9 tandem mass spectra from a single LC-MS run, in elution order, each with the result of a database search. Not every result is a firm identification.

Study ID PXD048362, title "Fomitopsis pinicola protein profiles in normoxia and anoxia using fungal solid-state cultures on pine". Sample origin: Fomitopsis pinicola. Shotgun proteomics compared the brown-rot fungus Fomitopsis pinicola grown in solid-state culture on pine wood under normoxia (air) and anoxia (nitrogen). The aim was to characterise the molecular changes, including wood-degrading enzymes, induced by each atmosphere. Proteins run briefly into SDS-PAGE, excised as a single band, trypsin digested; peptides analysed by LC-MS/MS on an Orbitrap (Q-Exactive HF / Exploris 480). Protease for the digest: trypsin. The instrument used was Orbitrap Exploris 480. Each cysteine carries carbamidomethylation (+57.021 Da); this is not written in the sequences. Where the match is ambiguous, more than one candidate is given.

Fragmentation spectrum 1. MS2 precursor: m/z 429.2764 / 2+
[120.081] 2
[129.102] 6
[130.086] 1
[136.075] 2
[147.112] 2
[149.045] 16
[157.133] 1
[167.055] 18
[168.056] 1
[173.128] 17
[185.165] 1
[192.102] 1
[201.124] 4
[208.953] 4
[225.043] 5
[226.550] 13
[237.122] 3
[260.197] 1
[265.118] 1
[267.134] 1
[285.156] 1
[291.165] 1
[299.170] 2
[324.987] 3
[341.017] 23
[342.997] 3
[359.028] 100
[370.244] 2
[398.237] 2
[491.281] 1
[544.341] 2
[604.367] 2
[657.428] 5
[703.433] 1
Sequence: TVIANVLK [0.90]
PTMs: none
Monoisotopic mass: 856.5382 Da
Cleavages seen: 4 of 7
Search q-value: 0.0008
Peaks accounted for:
a2 173.13
y1-H2O 129.10
y6 657.43
b2 201.12
y1 147.11
y5 544.34
y7-NH3++ 370.24
y2 260.20
y1-NH3 130.09
Looks chimeric with: GVVLSLSGK (2+), giving y3 291.17, y5 491.28, y6 604.37, y7 703.43

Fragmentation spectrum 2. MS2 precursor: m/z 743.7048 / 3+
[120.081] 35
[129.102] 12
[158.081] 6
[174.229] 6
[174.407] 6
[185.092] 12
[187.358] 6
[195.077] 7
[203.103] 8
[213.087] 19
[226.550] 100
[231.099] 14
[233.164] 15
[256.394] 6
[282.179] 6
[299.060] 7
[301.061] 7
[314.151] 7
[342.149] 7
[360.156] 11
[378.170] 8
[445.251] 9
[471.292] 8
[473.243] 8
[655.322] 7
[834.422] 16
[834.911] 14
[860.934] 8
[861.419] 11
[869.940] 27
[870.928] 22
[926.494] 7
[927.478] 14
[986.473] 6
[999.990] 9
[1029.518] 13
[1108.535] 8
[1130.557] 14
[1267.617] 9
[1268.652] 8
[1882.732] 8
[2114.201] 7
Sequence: ETFIATEGLHTGAFVYCGKK [0.90]
PTMs: only the fixed ones
Monoisotopic mass: 2228.0936 Da
Cleavages seen: 8 of 19
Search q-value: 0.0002
From protein: Uncharacterized protein (FOMPIDRAFT_1047141, S8EF56)
Peaks accounted for:
imm. F 120.08
y16++ 869.94
b2-H2O 213.09
y15++ 834.42
y10 1130.56
b2 231.10
y9 1029.52
y1-H2O 129.10
y16-NH3++ 861.42
b3-H2O 360.16
y11 1267.62
y18++ 999.99
b3 378.17
b4-H2O 473.24
y16-H2O++ 860.93
a2 203.10
y5 655.32

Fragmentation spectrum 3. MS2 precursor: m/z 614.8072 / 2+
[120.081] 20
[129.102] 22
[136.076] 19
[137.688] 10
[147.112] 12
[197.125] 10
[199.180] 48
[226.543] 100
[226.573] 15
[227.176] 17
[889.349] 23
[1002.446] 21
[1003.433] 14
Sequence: LILGCMSYGSK [0.65] / IILGCMSYGSK [0.20]
I/L variants: identical fragment masses.
Peaks accounted for under the best match:
a2 199.18
y8 889.35
y1-H2O 129.10
y9 1002.45
imm. Y 136.08
b2 227.18
y1 147.11

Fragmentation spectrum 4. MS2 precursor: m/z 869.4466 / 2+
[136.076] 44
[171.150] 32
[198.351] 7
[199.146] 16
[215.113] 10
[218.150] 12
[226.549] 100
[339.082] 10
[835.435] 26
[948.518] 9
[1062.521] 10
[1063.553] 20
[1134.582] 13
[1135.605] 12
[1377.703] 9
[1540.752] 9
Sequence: VVYGGGAADISCSLAVAK [0.90]
PTMs: only the fixed ones
Monoisotopic mass: 1736.8767 Da
Cleavages seen: 6 of 17
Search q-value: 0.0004
Peaks accounted for:
imm. Y 136.08
a2 171.15
y8 835.44
y10 1063.55
b2 199.15
y11 1134.58
y2 218.15
y9 948.52

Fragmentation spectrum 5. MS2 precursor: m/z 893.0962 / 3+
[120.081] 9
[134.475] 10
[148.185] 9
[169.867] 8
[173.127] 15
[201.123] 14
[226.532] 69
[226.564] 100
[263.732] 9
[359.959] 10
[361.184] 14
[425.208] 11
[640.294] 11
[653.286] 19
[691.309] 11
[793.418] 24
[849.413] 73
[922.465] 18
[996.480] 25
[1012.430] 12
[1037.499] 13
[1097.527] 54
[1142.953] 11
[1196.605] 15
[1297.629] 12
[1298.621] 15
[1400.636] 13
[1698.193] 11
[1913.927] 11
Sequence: SRTFTTVEDNQTTVTFPVYEGER [0.99]
PTMs: none
Monoisotopic mass: 2676.2667 Da
Cleavages seen: 11 of 22
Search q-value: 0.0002
Peaks accounted for:
y7 849.41
y9 1097.53
y8 996.48
b7 793.42
y5 653.29
b8 922.47
y10 1196.61
y11 iso1 1298.62
internal-TV-CO 173.13
internal-TV 201.12
y3 361.18
b9 1037.50
y11 1297.63
b11++ 640.29
y7++ 425.21
imm. F 120.08

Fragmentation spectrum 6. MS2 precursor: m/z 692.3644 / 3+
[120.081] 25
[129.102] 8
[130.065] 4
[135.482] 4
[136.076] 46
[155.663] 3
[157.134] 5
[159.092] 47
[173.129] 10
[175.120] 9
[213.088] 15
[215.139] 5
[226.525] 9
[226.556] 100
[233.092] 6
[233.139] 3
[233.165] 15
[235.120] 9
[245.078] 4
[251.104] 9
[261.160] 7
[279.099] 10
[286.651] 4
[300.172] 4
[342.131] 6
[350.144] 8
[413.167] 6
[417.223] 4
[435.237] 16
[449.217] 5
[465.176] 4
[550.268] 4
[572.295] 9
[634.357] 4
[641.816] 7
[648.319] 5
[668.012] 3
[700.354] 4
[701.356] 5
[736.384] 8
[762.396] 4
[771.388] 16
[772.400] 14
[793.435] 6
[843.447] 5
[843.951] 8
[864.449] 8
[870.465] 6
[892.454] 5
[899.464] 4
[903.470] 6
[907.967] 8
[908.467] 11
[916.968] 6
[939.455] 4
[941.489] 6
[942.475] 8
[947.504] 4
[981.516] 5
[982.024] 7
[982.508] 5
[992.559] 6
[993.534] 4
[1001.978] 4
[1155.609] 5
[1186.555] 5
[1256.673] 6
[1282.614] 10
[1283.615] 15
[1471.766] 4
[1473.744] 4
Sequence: LFETLSQTYKTEAFLQR [0.99]
PTMs: none
Monoisotopic mass: 2074.0735 Da
Cleavages seen: 10 of 16
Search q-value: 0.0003
From protein: Peptidase M20 dimerisation domain-containing protein (FOMPIDRAFT_1063152, S8DM60)
Peaks accounted for:
imm. Y 136.08
imm. F 120.08
a2 233.17
y15++ iso1 908.47
y1 175.12
y12++ 736.38
y7 864.45
y14++ iso1 843.95
y15++ 907.97
b16-NH3++ 942.48
b2 261.16
y16++ iso1 982.02
y8 992.56
y10 1256.67
y9 1155.61
b11-NH3++ 648.32
y16++ 981.52
y14++ 843.45
y12 1471.77
y15-NH3++ 899.46
y5 634.36

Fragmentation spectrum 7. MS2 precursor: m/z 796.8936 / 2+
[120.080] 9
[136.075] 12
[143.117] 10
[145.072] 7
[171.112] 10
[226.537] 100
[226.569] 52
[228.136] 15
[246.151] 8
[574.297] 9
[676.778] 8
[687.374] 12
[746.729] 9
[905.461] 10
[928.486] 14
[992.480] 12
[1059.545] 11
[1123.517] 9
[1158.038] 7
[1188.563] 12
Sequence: GLGLEMSM[Oxidation]ALAEAGAR [0.90]
PTMs: oxidation on M8
Monoisotopic mass: 1591.7698 Da
Cleavages seen: 7 of 15
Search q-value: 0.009
From protein: NAD-binding protein (FOMPIDRAFT_134270, S8G6S7)
Peaks accounted for:
b3 228.14
y10-CH4SO 928.49
y12-CH4SO 1188.56
y7 687.37
y10 992.48
b2 171.11
a2 143.12
y9 905.46
y11 1123.52
y6 574.30

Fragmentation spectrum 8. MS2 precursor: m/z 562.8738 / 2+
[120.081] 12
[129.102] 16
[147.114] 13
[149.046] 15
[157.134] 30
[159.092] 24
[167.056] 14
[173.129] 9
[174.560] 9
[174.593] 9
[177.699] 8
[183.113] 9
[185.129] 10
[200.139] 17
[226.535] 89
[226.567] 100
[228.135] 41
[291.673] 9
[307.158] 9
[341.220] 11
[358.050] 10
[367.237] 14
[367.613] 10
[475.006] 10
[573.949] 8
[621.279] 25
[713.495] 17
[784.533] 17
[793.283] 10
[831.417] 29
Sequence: LNLALVQILK [0.90]
PTMs: none
Monoisotopic mass: 1123.7329 Da
Cleavages seen: 4 of 9
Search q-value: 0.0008
Peaks accounted for:
b2 228.14
a2 200.14
y7 784.53
y6 713.50
y1-H2O 129.10
y1 147.11
b3 341.22

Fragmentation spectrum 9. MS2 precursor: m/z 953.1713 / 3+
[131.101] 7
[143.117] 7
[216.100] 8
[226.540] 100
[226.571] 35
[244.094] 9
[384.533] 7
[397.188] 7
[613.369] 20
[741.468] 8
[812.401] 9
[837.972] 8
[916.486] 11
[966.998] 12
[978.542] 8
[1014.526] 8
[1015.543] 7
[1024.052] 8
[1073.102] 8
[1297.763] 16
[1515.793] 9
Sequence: GLDQADLVLTTGGTSMGASDLLKPVIER [0.90]
PTMs: none
Monoisotopic mass: 2856.4903 Da
Cleavages seen: 8 of 27
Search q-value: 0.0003
From protein: MoaB/Mog domain-containing protein (FOMPIDRAFT_1037312, S8E1X7)
Peaks accounted for:
y5 613.37
y12 1297.76
y19++ 967.00
y18++ 916.49
y14 1515.79
b8 812.40
y20-H2O++ 1014.53
y6 741.47
internal-TGG 216.10
y21++ 1073.10
a2 143.12